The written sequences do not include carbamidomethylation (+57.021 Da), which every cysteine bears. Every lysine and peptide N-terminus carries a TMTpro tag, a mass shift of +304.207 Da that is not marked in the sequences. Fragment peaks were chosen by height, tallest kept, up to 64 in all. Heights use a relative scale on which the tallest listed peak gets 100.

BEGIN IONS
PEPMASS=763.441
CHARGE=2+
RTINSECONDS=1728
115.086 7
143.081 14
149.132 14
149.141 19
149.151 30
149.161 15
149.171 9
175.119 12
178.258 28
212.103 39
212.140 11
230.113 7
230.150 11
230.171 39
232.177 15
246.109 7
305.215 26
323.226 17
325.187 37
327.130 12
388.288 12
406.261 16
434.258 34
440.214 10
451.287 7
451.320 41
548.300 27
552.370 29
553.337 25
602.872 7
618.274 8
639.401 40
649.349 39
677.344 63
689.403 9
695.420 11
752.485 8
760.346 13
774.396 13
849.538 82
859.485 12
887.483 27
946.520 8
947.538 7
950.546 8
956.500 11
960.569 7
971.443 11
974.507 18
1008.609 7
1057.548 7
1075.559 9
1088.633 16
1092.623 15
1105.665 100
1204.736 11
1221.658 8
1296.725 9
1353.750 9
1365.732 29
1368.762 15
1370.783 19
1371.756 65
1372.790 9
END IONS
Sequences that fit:
#1 ENEPLSTK: 0.99
Modified residues: only the fixed ones
Calculated mass: 1524.8645 Da
Backbone bonds with an ion: 7 of 7
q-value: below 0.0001
Order taken from the database: none
Assignments:
  305.22 whole tag
  406.26 a1
  434.26 b1
  451.32 y1
  548.30 b2
  552.37 y2
  639.40 y3
  649.35 a3
  677.34 b3
  752.49 y4
  774.40 b4
  849.54 y5
  859.49 a5
  887.48 b5
  946.52 a6
  956.50 b6-H2O
  960.57 y6-H2O
  974.51 b6
  1057.55 b7-H2O
  1075.56 b7
  1092.62 y7

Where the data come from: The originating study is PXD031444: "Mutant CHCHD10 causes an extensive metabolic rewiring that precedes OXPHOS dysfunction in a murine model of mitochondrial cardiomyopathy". Origin (species): Mus musculus. The sample: material: heart. Proteins were digested with trypsin. The spectra come from Orbitrap Fusion Lumos, and fragmentation was by HCD.